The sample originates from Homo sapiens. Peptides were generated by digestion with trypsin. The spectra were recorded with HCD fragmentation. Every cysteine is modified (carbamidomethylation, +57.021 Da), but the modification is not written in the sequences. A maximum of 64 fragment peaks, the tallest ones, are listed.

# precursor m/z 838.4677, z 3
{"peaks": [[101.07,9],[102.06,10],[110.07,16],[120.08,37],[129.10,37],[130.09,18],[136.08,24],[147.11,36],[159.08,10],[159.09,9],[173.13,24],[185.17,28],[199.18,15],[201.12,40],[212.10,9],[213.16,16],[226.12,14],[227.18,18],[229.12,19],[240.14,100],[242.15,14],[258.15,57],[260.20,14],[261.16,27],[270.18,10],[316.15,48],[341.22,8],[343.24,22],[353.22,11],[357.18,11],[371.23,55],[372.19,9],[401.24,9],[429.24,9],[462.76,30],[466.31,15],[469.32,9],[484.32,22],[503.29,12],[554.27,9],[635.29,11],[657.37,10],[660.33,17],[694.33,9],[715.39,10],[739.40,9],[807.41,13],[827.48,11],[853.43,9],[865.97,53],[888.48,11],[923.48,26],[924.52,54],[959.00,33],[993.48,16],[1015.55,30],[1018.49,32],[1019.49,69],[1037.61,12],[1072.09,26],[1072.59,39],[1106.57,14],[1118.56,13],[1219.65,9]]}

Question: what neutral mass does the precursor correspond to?
2512.381 Da, from (m/z − 1.00728) × 3.

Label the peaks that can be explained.
imm. E (102.06); imm. H (110.07); y1-18 (129.10); y1-17 (130.09); y1 (147.11); b2 (159.08); int. TV-28 (173.13); int. VI-28 (185.17); int. II-28 (199.18); int. TV (201.12); int. VI (213.16); int. PGA (226.12); int. II (227.18); int. ID (229.12); b3-18 (240.14); b3 (258.15); y2 (261.16); int. GAVL (341.22); a4 (343.24); b4-18 (353.22); int. LEN (357.18); b4 (371.23); y3-18 (372.19); y9^2 (462.76); b5-18 (466.31); b5 (484.32); y4 (503.29); y8 (827.48); y16^2 (865.97); y17^2 (923.48); y9 (924.52); y18^2 (959.00); y19^2 (1015.55); y10 (1037.61); y20^2 (1072.09); y20^2 M+1 (1072.59)

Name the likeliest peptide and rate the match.
GTVIIIAN(+0.98)HGDRIDIPPGAVLENK
Probability correct: 99%

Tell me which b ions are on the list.
b2, b3, b4 and b5.

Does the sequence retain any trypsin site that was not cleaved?
1, after R12.

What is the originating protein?
UTP--glucose-1-phosphate uridylyltransferase (UGP2, Q16851), residues 474 to 497.

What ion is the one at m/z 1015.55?
m/z 1015.55: y19^2, the last 19 residues (IANHGDRIDIPPGAVLENK), charge 2+.